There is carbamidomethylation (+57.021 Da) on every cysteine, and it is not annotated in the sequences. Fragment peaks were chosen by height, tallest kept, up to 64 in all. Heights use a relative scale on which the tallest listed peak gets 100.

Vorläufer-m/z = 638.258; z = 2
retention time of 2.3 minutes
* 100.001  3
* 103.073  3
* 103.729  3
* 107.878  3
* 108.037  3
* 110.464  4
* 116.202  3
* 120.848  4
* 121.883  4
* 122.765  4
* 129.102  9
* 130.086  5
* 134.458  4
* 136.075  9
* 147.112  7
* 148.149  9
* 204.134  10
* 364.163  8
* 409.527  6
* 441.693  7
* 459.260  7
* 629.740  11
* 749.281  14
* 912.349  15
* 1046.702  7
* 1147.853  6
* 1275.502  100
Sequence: RSDTCEYCGK (confidence 90%)
Calculated mass: 1274.5020 Da | Precursor neutral mass: 1274.501 Da | Stretches of unproven order: R1-E6
Peak assignments: {"y1-18": 129.102, "y1-17": 130.086, "Y immonium": 136.075, "y1": 147.112, "y2": 204.134, "y3": 364.163, "precursor-17(2+)": 629.740, "b6": 749.281, "b7": 912.349, "precursor": 1275.502}

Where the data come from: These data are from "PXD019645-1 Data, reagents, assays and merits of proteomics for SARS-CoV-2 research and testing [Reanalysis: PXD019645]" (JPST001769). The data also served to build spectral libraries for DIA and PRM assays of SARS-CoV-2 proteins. Proteolysis: trypsin. The data come from Orbitrap Fusion Lumos.